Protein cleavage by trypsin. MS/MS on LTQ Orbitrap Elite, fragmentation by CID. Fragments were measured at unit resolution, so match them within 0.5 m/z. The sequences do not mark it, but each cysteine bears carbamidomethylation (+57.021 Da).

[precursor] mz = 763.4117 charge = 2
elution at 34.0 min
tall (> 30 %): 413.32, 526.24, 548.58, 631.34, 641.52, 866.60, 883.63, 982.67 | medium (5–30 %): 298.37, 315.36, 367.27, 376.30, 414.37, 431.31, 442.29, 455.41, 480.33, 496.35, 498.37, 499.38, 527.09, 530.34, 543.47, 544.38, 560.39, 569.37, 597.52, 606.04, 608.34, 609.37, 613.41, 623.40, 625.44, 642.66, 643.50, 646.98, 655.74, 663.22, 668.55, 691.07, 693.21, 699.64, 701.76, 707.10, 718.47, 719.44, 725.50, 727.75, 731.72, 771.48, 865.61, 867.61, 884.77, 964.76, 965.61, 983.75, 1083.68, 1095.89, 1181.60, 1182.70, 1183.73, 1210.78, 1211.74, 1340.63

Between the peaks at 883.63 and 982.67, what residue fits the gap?
The spacing of 99.04 matches valine (V), whose residue mass is 99.07.

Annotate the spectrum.
mz,ion
641.52,y7
883.63,y9
982.67,y10
866.60,y9-NH3
413.32,b4-H2O
548.58,y11^2+
315.36,y3
865.61,y9-H2O
983.75,y10 13C
884.77,y9 13C
642.66,y7 13C
606.04,y12^2+
1211.74,b12
655.74,y13^2+
965.61,b9-NH3 or y10-NH3
544.38,b5 or y6
1210.78,y12
431.31,b4
964.76,y10-H2O or b9-H2O
1095.89,y11
1083.68,b10
298.37,y3-NH3 or b3-H2O
1183.73,a12
376.30,y8-H2O^2+
625.44,b6-H2O
442.29,y9^2+
414.37,b4-H2O 13C

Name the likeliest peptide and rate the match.
ESVDIVNKPTGAPAK
Probability: 99%

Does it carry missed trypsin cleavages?
None.

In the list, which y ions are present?
y3, y7, y9, y10, y11, y12 and y13.

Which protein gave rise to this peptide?
Uncharacterized protein CG7065 (CG7065, Q7YZA2), residues 806 to 820.